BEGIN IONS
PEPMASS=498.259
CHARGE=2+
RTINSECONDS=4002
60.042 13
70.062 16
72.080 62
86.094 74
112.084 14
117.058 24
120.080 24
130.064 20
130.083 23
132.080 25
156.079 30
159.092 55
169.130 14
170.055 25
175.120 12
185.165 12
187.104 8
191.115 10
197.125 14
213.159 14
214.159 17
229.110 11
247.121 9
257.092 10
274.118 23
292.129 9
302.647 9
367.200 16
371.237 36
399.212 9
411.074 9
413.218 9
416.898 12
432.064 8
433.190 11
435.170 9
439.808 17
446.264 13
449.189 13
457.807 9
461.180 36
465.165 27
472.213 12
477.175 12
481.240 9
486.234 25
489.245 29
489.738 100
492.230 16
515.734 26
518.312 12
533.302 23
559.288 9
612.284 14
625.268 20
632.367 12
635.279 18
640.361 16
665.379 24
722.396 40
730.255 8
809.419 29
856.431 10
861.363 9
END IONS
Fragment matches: Imm-P at 70.062, Imm-V at 72.080, Imm-F at 120.080, Imm-W at 159.092, y1 at 175.120, b2 at 274.118, int. SGF at 292.129, y3 at 371.237, prec-H2O++ at 489.245, prec-NH3++ at 489.738, y4 at 518.312, b5 at 625.268, y5 at 665.379, y6 at 722.396, y7 at 809.419
Peptide: WSGFFPVR
Estimated probability: 99%
Modified residues: none
Calculated monoisotopic mass: 994.5025 Da
Explained intensity: 38%
Bonds covered: 6 of 7
Protein match: YTH domain-containing family protein (L484_018461, W9QDD6)
Location: 416-423
Precursor neutral mass: 994.503 Da

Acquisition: Sample: Morus alba. Sample details: material: suspension culture cells; extract: total protein, phenol extraction, tryptic digest. Digestion: trypsin. These are CID spectra acquired on 6550 iFunnel Q-TOF LC/MS.